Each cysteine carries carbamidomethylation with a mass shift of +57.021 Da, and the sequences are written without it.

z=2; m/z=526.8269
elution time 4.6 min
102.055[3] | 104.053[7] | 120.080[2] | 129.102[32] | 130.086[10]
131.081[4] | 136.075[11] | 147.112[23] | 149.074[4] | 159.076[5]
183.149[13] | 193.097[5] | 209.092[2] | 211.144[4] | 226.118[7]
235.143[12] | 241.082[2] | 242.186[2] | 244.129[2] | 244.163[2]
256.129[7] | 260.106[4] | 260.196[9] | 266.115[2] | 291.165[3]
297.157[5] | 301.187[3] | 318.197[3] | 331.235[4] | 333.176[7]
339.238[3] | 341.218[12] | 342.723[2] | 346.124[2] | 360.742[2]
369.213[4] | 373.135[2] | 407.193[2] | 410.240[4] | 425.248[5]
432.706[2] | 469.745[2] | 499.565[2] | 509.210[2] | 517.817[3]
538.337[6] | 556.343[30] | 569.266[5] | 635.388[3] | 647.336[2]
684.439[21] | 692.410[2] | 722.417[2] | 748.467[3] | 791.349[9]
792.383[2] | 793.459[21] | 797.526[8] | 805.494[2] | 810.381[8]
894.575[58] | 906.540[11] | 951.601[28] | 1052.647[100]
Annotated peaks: 129.102 y1-H2O+, 130.086 y1-NH3+, 131.081 a2+, 147.112 y1+, 159.076 b2+, 183.149 int PI-CO, 211.144 int PI, 226.118 int PQ, 242.186 y2-H2O+, 256.129 b3+, 260.196 y2+, 297.157 int PQA, 331.235 y3+, 339.238 int PIK, 341.218 a4+, 342.723 y6++, 369.213 b4+, 410.240 int PQAI, 425.248 int KPQA, 517.817 precursor-H2O++, 556.343 y5+, 635.388 int PIKPQA, 684.439 y6+, 722.417 b7+, 793.459 b8+, 797.526 y7+, 894.575 y8+, 906.540 b9+, 951.601 y9+, 1052.647 precursor+
First choice: TGPIKPQAIK
Conf.: almost certain, 99%
Monoisotopic mass: 1051.6390 Da; Precursor mass error: +0.3 ppm; Intensity explained: 77%; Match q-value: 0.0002; Order not shown by the fragments: P6-Q7

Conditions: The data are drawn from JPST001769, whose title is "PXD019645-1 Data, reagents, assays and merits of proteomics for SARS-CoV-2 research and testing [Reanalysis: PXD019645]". Digestion: trypsin. Instrument = Orbitrap Fusion Lumos.